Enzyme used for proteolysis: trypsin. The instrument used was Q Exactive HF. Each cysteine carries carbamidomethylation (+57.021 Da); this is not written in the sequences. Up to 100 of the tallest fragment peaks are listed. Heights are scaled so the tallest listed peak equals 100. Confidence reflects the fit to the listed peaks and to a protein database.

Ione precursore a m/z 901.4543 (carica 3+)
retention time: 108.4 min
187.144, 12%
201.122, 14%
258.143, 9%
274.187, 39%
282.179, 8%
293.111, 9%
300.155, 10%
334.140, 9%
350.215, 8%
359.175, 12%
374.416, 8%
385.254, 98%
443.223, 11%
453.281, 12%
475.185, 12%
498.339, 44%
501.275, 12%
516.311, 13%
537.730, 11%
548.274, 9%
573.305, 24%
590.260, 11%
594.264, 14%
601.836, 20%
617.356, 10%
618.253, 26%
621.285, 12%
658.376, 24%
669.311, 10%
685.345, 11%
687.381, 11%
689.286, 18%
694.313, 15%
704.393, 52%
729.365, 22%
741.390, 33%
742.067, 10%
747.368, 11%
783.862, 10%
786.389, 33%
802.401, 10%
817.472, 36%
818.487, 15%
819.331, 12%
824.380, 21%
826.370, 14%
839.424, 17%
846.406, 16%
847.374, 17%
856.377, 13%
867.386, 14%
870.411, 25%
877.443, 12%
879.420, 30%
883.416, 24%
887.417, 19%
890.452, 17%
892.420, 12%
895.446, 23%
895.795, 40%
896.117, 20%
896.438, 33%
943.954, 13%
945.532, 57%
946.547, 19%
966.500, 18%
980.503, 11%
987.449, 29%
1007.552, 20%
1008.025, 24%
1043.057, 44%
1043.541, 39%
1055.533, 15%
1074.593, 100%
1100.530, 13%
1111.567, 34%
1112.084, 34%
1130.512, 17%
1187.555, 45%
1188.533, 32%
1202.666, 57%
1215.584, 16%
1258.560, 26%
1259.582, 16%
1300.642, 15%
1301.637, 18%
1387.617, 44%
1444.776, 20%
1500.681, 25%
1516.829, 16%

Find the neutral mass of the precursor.
First m/z − 1.00728, then × 3: 2701.341 Da.

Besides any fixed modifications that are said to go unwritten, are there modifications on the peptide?
No modification to report.

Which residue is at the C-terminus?
R, that is, arginine.

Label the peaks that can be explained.
1074.593 [y9], 1202.666 [y10], 945.532 [y8], 704.393 [y6], 1187.555 [b10], 1043.057 [y18^2], 1387.617 [b12], 895.795 [precursor-NH3^3], 274.187 [y2], 817.472 [y7], 879.420 [b15^2], 1258.560 [b11], 618.253 [b5], 1500.681 [b13], 870.411 [b15-H2O^2], 658.376 [y11^2], 895.446 [precursor-H2O^3], 1007.552 [y17^2], 1444.776 [y12], 601.836 [y10^2], 689.286 [b6], 694.313 [b12^2], 594.264 [b10^2], 201.122 [internal-LS], 516.311 [y4], 621.285 [b11-NH3^2], 537.730 [b9^2], 687.381 [y6-NH3], 617.356 [y5], 334.140 [b3-H2O], 293.111 [internal-YE], 258.143 [internal-KE]

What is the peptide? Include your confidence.
TSYEHAEQQLAELKEQLSTLEVR
Match confidence: probable, 90%

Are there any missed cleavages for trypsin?
1 left uncut: after K14.

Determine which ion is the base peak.
The peak at m/z 1074.593 is assigned to y9, which represents the last 9 residues (EQLSTLEVR), charge 1+.

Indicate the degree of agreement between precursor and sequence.
By calculation the m/z is 901.4592, which means an error of -5.5 ppm.

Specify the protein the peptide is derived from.
Modulator of liaIHGFSR (YvqIHGFEC) operon expression (BATR1942_14480, A0ABM5M0V8), residues 105 to 127.